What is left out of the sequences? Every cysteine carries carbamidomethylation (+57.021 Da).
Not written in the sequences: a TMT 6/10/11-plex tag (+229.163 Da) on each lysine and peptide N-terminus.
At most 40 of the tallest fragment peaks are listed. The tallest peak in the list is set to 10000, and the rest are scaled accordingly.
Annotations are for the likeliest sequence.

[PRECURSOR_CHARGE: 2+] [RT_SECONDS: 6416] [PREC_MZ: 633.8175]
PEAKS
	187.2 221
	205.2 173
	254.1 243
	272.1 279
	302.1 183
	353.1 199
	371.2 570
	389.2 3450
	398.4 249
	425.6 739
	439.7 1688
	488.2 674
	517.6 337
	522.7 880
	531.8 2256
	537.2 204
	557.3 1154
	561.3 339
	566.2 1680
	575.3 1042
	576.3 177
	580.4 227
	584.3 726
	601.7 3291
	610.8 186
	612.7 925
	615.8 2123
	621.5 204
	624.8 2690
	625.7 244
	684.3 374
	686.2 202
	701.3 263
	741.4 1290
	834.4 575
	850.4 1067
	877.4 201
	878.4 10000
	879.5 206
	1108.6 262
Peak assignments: 878.4: b6; 389.2: y4; 624.8: prec-H2O++; 531.8: b8++; 439.7: b6++; 741.4: b5; 850.4: a6; 575.3: b9++; 522.7: b8-H2O++; 371.2: y4-H2O; 684.3: b4; 187.2: y2-H2O; 879.5: b6 isotope; 537.2: b3; 205.2: y2
Plausible peptides:
- GYSFGHPSSV (prob. 0.99)
Modifications: only the fixed ones
Molecular formula: C55[13C]4H84N13[15N]O17
Precursor error: -3.1 ppm
Matched intensity: 62%
Protein's organism: Rattus norvegicus
Measured neutral mass: 1265.620 Da
Order not fixed by the main ion series: G1-S3, P7-S8

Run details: The sample analysed here came from Rattus norvegicus. Digested with trypsin. Instrument and fragmentation method: Orbitrap Fusion Lumos, CID. MS2 resolution: low (0.5 m/z tolerance).